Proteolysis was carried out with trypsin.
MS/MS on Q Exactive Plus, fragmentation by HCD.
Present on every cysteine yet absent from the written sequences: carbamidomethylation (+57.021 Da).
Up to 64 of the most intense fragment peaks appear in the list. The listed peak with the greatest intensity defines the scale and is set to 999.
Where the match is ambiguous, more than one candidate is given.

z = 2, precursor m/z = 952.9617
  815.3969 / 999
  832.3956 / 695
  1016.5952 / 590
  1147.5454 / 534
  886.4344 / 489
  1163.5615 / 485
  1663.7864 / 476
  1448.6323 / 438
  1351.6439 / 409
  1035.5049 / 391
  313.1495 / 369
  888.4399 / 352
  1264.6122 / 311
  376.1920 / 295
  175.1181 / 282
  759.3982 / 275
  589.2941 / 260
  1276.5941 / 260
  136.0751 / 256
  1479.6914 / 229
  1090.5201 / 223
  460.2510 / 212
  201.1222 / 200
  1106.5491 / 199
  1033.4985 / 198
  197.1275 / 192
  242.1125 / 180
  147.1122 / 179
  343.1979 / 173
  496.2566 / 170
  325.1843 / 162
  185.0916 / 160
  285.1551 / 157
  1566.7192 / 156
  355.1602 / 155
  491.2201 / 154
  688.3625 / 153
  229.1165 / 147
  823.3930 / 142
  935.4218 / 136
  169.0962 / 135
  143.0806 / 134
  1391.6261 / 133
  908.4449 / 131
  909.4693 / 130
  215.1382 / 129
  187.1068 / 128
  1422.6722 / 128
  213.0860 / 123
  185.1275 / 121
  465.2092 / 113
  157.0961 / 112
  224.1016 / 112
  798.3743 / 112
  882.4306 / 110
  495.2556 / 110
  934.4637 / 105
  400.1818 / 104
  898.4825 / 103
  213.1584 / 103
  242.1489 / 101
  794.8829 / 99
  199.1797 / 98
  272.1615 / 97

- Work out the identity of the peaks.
  460.2510 y4 | 589.2941 y5 | 688.3625 y6 | 759.3982 y7 | 888.4399 y8 | 1035.5049 y9 | 1106.5491 y10 | 1163.5615 y11 | 1264.6122 y12 | 1351.6439 y13 | 1422.6722 y14 | 1479.6914 y15 | 1566.7192 y16 | 1663.7864 y17 | 832.3956 y17²⁺ | 143.0806 b2 | 242.1489 b3 | 823.3930 y17-H2O²⁺ | 908.4449 y19-H2O²⁺ | 224.1016 internal PSG-H2O | 242.1125 internal PSG | 313.1495 internal PSGA | 400.1818 internal PSGAS

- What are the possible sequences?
  AAVPSGASTGAFEAVELRDG
Confidence: 90%

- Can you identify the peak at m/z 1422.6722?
  m/z 1422.6722 = y14; the last 14 residues (ASTGAFEAVELRDG), charge 1+.

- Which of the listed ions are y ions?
  y4, y5, y6, y7, y8, y9, y10, y11, y12, y13, y14, y15, y16 and y17.

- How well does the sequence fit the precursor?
  The calculated m/z is 952.9711, so the error is -9.8 ppm.

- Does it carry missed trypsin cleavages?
  n = 1; after R18.